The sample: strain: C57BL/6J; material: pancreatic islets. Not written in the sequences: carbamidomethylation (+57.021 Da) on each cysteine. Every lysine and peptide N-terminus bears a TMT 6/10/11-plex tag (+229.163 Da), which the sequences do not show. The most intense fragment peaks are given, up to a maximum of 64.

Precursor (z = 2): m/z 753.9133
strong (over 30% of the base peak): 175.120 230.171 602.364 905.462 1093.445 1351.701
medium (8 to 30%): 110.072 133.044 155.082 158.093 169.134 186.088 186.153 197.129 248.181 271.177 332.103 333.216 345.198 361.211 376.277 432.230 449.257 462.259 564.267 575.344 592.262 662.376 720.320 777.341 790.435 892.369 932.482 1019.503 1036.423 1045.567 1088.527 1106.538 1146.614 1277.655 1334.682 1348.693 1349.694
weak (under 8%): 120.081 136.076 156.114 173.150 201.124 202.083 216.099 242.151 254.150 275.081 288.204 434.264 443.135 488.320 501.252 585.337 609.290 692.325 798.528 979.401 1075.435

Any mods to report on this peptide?
Reportable modification: yes; deamidation on N6.

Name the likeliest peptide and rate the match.
MTLSQN[Deamidated]NSILR (confidence 0.99)

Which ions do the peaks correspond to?
y1-17 = 158.093; y1 = 175.120; internal LS = 201.124; internal NS = 202.083; internal SQ = 216.099; whole tag = 230.171; y2-17 = 271.177; y2 = 288.204; a1 = 333.216; b1 = 361.211; a2 = 434.264; b2 = 462.259; y4 = 488.320; b3 = 575.344; y5-17 = 585.337; y5 = 602.364; b4 = 662.376; b5 = 790.435; b6 = 905.462; y8 = 932.482; b7 = 1019.503; y9 = 1045.567; b8-18 = 1088.527; b8 = 1106.538; y10 = 1146.614

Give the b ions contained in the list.
b1, b2, b3, b4, b5, b6, b7 and b8.